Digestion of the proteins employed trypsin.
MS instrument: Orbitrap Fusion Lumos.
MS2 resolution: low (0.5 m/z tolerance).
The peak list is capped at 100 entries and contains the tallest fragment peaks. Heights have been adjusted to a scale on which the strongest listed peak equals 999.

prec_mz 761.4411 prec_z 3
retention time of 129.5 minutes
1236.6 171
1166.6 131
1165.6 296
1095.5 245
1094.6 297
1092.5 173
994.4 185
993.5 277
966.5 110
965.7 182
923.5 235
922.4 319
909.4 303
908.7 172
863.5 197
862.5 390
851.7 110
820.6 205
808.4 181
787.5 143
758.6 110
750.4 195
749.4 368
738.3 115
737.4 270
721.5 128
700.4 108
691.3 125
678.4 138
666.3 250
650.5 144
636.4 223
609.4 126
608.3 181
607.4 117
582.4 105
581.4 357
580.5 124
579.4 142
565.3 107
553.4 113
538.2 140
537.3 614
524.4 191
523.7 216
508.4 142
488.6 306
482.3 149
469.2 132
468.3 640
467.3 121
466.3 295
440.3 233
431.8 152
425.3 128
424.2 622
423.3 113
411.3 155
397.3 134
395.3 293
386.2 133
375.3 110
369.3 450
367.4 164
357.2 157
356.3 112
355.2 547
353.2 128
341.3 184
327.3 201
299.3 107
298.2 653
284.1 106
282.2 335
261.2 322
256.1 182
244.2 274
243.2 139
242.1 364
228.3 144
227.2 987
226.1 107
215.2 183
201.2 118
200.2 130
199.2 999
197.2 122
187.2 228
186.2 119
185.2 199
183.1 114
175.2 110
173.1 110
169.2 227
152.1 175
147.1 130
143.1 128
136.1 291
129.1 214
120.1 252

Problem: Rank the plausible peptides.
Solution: ILAAVIPALLAAATANAAEIYNK
ID confidence: very strong
Not ruled out: none close

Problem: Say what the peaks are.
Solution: 129.1 y1-H2O, 136.1 immonium Y, 147.1 y1, 199.2 a2, 227.2 b2, 261.2 y2, 298.2 b3, 341.3 a4, 369.3 b4 or y6^2+, 424.2 y3, 425.3 y3 isotope, 440.3 a5, 468.3 b5, 469.2 b5 isotope, 488.6 b10^2+, 537.3 y4, 538.2 y4 isotope, 553.4 a6, 581.4 b6, 582.4 b6 isotope, 650.5 a7, 666.3 y5, 678.4 b7, 721.5 a8, 737.4 y6, 738.3 y6 isotope, 749.4 b8, 750.4 b8 isotope, 808.4 y7, 851.7 y17^2+, 862.5 b9, 863.5 b9 isotope, 922.4 y8, 923.5 y8 isotope, 993.5 y9, 994.4 y9 isotope, 1094.6 y10, 1095.5 y10 isotope, 1165.6 y11, 1166.6 y11 isotope, 1236.6 y12

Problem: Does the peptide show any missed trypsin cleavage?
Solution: Missed cleavages: none.